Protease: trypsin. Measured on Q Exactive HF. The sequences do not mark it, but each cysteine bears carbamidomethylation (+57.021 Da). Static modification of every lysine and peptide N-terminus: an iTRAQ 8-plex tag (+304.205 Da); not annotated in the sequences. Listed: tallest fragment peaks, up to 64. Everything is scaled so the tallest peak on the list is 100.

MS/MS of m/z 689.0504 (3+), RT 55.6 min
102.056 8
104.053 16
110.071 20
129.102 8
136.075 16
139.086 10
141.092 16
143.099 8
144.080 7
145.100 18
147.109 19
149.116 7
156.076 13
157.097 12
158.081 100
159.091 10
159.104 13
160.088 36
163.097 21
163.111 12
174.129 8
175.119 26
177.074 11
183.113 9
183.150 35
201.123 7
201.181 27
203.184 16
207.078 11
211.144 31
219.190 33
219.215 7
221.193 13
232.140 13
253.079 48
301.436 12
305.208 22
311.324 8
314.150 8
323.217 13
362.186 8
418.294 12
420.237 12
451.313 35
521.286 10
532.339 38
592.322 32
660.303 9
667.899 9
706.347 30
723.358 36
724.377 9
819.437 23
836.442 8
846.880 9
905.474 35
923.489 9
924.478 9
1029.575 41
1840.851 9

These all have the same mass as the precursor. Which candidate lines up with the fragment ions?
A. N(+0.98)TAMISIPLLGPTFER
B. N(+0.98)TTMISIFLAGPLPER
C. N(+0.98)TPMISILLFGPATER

A, i.e. N(+0.98)TAMISIPLLGPTFER. b and y ions matched to peaks: 10 for A, 3 for B and 3 for C.

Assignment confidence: near certain, 99%
Identified fragments:
102.056  immonium E
104.053  immonium M
175.119  y1
420.237  b1
521.286  b2
592.322  b3
706.347  y6
723.358  b4
819.437  y7
836.442  b5
905.474  b6-H2O
923.489  b6
1029.575  y9